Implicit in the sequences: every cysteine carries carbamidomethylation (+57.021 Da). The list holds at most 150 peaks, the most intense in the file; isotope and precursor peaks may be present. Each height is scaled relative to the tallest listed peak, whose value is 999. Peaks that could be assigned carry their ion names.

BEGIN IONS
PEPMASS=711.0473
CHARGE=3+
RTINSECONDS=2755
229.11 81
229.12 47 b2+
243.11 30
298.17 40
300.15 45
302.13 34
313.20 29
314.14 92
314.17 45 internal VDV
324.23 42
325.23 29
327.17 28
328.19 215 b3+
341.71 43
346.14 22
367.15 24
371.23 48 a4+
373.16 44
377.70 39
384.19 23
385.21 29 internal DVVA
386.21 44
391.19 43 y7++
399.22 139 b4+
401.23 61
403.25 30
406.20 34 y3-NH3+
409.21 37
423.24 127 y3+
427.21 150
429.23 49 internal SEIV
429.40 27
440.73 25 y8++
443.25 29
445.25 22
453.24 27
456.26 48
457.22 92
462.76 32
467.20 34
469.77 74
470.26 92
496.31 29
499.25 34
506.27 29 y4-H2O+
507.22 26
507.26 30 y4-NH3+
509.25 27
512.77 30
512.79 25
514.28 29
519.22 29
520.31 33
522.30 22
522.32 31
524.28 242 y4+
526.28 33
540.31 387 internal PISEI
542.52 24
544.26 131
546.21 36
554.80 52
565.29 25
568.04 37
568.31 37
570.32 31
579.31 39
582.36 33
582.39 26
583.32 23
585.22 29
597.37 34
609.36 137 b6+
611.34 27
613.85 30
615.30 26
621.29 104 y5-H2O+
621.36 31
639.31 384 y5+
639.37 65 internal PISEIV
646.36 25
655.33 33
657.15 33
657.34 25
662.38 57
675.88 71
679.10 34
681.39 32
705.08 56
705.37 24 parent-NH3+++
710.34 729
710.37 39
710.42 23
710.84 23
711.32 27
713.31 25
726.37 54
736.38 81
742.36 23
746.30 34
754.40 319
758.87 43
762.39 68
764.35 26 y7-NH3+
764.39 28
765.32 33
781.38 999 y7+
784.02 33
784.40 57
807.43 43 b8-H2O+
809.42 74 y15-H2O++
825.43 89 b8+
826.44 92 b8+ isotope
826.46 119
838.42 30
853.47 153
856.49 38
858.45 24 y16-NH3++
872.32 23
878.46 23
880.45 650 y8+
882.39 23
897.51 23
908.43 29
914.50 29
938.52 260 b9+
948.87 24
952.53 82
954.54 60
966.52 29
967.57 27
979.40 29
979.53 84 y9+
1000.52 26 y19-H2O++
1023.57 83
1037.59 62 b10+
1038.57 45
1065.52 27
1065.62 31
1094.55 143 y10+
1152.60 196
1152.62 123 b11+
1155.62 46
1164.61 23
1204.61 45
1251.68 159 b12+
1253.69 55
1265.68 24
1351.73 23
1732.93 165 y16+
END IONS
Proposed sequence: LDVAPISEIVDVVAADTFTR
Reliability: high, 99%
Modifications: none
Molecular formula: C95H155N23O32
Calculated mass: 2130.1208 Da
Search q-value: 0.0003
Observed mass: 2130.120 Da

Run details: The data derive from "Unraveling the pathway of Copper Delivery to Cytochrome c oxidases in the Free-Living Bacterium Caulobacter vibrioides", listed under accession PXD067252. The sample derives from Caulobacter vibrioides NA1000. Protease for the digest: trypsin. Instrument = timsTOF Pro.